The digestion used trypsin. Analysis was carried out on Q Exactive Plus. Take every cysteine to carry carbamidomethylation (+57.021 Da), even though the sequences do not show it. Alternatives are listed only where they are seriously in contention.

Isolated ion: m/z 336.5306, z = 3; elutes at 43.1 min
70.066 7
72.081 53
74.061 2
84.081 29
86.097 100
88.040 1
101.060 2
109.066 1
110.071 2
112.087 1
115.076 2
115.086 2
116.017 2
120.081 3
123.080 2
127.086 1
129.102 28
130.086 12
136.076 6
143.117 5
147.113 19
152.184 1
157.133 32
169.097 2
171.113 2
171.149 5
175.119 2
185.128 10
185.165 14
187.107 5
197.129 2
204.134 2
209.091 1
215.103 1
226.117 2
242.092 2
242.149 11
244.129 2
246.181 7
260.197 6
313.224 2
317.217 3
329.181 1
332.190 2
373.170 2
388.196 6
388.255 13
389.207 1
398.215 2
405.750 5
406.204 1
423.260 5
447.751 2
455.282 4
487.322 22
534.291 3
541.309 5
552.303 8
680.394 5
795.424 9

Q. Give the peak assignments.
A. imm. V 72.08, y1^2 74.06, imm. K-17 84.08, imm. L/I 86.10, imm. D 88.04, y1-18 129.10, y1-17 130.09, imm. Y 136.08, y1 147.11, a2 185.17, internal VD-28 187.11, internal VD 215.10, internal DK 244.13, y2 260.20, y5-17^2 332.19, internal DKE 373.17, y6-18^2 389.21, y6^2 398.22, y3 423.26, y7^2 447.75, y4-18 534.29, y4 552.30, y5 680.39, y6 795.42

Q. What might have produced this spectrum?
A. LVDKEYLK
Match confidence: 0.99

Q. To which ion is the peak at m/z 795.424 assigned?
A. m/z 795.424 represents y6, namely the last 6 residues (DKEYLK), charge 1+.